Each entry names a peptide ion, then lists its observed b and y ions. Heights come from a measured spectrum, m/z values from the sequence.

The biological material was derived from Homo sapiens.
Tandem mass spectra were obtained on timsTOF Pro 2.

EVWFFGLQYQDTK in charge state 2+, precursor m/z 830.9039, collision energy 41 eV
• 229.118 : 134 b2
• 248.160 : 82 y2
• 363.187 : 328 y3
• 415.198 : 293 b3
• 491.246 : 181 y4
• 562.266 : 117 b4
• 654.309 : 594 y5
• 709.334 : 293 b5
• 766.356 : 47 b6
• 782.368 : 318 y6
• 879.440 : 95 b7
• 895.452 : 187 y7
• 952.473 : 1000 y8
• 1099.542 : 271 y9
• 1170.562 : 60 b9
• 1246.610 : 276 y10
• 1432.690 : 97 y11

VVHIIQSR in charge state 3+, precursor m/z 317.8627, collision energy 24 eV
• 336.203 : 346 b3
• 377.222 : 439 y6++
• 390.210 : 593 y3
• 449.287 : 406 b4
• 503.294 : 888 y4
• 616.378 : 1000 y5

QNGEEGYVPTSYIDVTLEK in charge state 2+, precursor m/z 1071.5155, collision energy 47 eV
• 429.173 : 654 b4
• 558.215 : 846 b5
• 589.356 : 756 y5
• 615.237 : 820 b6
• 778.300 : 1000 b7
• 877.369 : 949 b8
• 1067.562 : 615 y9
• 1265.662 : 397 y11

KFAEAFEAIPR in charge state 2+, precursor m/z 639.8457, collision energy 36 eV
• 272.172 : 553 y2
• 276.171 : 603 b2
• 347.208 : 721 b3
• 385.256 : 354 y3
• 456.293 : 652 y4
• 476.250 : 534 b4
• 547.287 : 280 b5
• 585.336 : 1000 y5
• 694.356 : 416 b6
• 732.404 : 329 y6
• 803.441 : 683 y7
• 823.398 : 391 b7
• 894.436 : 497 b8
• 932.484 : 683 y8
• 1003.521 : 863 y9
• 1007.520 : 497 b9
• 1150.589 : 503 y10

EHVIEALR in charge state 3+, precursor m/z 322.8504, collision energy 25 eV
• 267.109 : 281 b2
• 288.203 : 503 y2
• 359.240 : 1000 y3
• 366.177 : 497 b3
• 479.261 : 665 b4
• 488.283 : 353 y4
• 608.304 : 335 b5

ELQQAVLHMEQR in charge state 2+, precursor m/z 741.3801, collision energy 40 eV
• 303.178 : 372 y2
• 371.193 : 552 b3
• 432.220 : 393 y3
• 499.251 : 648 b4
• 563.261 : 759 y4
• 570.288 : 683 b5
• 669.357 : 427 b6
• 700.320 : 786 y5
• 782.441 : 207 b7
• 813.404 : 779 y6
• 912.472 : 1000 y7
• 919.500 : 317 b8
• 983.509 : 607 y8
• 1050.540 : 214 b9
• 1111.568 : 517 y9
• 1179.583 : 400 b10
• 1239.626 : 262 y10
• 1307.641 : 621 b11

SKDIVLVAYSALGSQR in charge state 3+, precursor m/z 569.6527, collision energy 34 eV
• 331.161 : 118 b3
• 378.237 : 149 b7++
• 390.210 : 228 y3
• 444.245 : 118 b4
• 447.231 : 1000 y4
• 526.280 : 76 y10++
• 538.803 : 292 b10++
• 543.314 : 91 b5
• 560.315 : 384 y5
• 631.352 : 475 y6
• 632.356 : 63 y12++
• 656.398 : 742 b6
• 718.384 : 657 y7
• 755.466 : 203 b7
• 826.503 : 233 b8
• 881.448 : 157 y8
• 952.485 : 185 y9
• 989.567 : 103 b9
• 1051.553 : 38 y10
• 1076.599 : 119 b10
• 1147.636 : 60 b11